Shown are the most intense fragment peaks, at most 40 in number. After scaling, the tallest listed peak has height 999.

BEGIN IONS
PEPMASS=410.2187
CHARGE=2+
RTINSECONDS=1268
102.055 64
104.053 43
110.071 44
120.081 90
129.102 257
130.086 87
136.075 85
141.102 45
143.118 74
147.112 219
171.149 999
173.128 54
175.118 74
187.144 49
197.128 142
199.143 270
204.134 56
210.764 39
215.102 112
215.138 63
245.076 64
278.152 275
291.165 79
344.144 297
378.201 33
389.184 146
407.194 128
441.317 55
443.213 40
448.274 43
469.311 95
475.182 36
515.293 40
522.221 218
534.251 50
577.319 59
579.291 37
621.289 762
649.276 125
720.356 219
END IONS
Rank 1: VVVDEMK [99%]
Elemental formula: C35H62N8O12S | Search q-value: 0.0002 | Measured neutral mass: 818.423 Da
Interpreted peaks:
102.055 → Imm-E
104.053 → Imm-M
129.102 → y1-H2O
130.086 → y1-NH3
147.112 → y1
171.149 → a2
199.143 → b2
215.102 → internal VD
245.076 → internal DE
278.152 → y2
344.144 → internal VDE
389.184 → y3-H2O
407.194 → y3
443.213 → internal VVDE
475.182 → internal VDEM
522.221 → y4
621.289 → y5
720.356 → y6
Probable second peptide in the scan: KIAVGIDNESGK, charge 3, m/z 410.90; its peaks: y2 204.134, y3 291.165, b5 469.311, y5 534.251, y6 649.276

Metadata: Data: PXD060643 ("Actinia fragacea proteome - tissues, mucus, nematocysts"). Origin (species): Actinia fragacea. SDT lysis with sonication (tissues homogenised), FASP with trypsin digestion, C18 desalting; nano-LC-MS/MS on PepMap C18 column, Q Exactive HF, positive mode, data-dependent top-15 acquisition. Conditions of this sample: material: nematocysts; extract: SDT buffer protein extract, trypsin digest. Digestion: trypsin. Instrument | Q Exactive HF.